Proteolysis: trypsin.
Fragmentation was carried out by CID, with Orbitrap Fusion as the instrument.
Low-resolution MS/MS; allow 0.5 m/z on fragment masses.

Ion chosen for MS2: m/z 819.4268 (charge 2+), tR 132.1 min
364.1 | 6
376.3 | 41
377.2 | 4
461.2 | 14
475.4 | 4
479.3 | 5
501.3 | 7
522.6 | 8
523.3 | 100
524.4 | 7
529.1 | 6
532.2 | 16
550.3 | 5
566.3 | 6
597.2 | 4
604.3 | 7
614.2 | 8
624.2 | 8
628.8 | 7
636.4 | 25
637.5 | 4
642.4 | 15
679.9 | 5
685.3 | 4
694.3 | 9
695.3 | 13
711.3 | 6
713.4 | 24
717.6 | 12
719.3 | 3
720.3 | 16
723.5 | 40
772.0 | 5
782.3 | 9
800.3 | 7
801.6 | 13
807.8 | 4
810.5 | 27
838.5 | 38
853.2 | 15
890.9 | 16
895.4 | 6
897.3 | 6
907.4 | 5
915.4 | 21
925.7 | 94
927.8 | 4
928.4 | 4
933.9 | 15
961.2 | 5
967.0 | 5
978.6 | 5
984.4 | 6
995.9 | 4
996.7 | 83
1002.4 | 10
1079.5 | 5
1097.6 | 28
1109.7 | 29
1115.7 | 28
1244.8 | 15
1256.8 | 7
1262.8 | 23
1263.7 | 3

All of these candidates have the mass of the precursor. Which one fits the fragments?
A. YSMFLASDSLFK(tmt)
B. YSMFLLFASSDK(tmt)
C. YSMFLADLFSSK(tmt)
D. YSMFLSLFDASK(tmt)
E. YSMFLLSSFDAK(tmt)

Candidate A. Matched ions (b and y): 19 for A, 9 for B, 13 for C, 9 for D and 9 for E.

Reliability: very high
Fragment ions: [(376.3, "y1"), (523.3, "y2"), (636.4, "y3"), (723.5, "y4"), (838.5, "y5"), (925.7, "y6"), (996.7, "y7"), (1109.7, "y8"), (1256.8, "y9"), (694.3, "y10²⁺"), (642.4, "b5"), (713.4, "b6"), (915.4, "b8"), (1002.4, "b9"), (1262.8, "b11"), (978.6, "y7-H2O"), (364.1, "b3-H2O"), (624.2, "b5-H2O"), (695.3, "b6-H2O"), (782.3, "b7-H2O"), (984.4, "b9-H2O"), (1097.6, "b10-H2O"), (501.3, "a4"), (810.5, "p-H2O²⁺"), (377.2, "y1 M+1"), (524.4, "y2 M+1"), (637.5, "y3 M+1"), (1263.7, "b11 M+1")]